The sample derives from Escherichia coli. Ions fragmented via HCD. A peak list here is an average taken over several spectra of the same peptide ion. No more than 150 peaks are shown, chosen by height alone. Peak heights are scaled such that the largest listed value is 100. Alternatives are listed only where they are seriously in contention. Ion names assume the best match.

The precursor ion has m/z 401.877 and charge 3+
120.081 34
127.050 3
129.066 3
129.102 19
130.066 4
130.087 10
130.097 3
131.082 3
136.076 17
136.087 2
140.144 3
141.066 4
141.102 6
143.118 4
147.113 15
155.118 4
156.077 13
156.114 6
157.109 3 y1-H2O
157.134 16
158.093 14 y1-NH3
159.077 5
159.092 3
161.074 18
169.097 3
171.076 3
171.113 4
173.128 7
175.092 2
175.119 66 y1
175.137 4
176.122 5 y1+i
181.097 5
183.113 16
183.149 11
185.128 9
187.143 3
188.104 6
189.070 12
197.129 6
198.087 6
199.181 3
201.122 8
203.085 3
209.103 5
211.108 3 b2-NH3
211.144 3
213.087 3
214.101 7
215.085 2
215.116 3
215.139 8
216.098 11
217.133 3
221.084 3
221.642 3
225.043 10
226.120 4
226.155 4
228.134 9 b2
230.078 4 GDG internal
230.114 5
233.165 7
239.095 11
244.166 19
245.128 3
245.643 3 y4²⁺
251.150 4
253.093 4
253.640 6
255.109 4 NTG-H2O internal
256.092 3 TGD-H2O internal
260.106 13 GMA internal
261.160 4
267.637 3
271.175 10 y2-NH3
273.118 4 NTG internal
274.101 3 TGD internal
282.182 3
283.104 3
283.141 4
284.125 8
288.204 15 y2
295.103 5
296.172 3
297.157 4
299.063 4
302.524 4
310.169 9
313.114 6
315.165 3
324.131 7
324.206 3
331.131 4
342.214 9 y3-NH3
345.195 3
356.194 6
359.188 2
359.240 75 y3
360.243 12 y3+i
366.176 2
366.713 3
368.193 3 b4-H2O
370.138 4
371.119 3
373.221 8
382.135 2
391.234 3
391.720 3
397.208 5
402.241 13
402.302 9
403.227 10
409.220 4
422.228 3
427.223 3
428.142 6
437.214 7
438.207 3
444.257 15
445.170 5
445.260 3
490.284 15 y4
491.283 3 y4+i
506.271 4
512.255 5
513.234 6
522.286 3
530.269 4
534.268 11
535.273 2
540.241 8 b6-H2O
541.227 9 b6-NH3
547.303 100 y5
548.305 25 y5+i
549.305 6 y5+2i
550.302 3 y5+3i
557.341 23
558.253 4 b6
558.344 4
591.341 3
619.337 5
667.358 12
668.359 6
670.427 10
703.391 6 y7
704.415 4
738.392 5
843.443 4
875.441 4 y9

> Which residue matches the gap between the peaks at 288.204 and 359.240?
The match is alanine (A): gap 71.036, residue mass 71.037.

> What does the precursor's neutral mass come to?
1202.609 Da [(m/z − 1.00728) × 3].

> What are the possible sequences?
#1 INTGDGVGMAIR | 0.99

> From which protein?
Succinate dehydrogenase flavoprotein subunit (sdhA, P0AC41), residues 217 to 228.

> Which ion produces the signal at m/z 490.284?
Peak at m/z 490.284, assigned y4: the last 4 residues (MAIR), charge 1+.

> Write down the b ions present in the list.
b2 and b6.

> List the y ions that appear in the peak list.
y1, y2, y3, y4, y5, y7 and y9.